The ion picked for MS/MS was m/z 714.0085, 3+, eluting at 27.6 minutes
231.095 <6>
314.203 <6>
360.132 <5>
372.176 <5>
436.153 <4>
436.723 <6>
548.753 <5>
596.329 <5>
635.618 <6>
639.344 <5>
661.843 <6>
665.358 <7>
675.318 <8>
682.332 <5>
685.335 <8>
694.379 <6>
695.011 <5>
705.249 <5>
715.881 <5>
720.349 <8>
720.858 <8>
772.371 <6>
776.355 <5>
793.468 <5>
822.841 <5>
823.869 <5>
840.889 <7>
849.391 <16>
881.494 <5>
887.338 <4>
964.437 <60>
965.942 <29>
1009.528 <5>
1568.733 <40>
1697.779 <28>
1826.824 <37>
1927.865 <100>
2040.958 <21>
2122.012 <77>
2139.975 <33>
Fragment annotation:
231.095 internal TE
314.203 b3
665.358 y6
720.349 y13^2+
772.371 b7
776.355 y14-NH3^2+
823.869 b15^2+
840.889 y15-NH3^2+
849.391 y15^2+
964.437 y17^2+
1009.528 y9
1568.733 y14
1697.779 y15
1826.824 y16
1927.865 y17
2040.958 y18
Rank 1: VLTEEEAETEESKGNFVTK
Match probability: 0.99
Other possibilities: none
Mods: none
Calculated mass: 2139.0219 Da
Cleavages seen: 10 of 18
Precursor neutral mass: 2139.004 Da
Order not fixed by the main ion series: E8-E10, E11-K13, G14-N15, F16-K19

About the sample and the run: Proteins were cut into peptides with trypsin.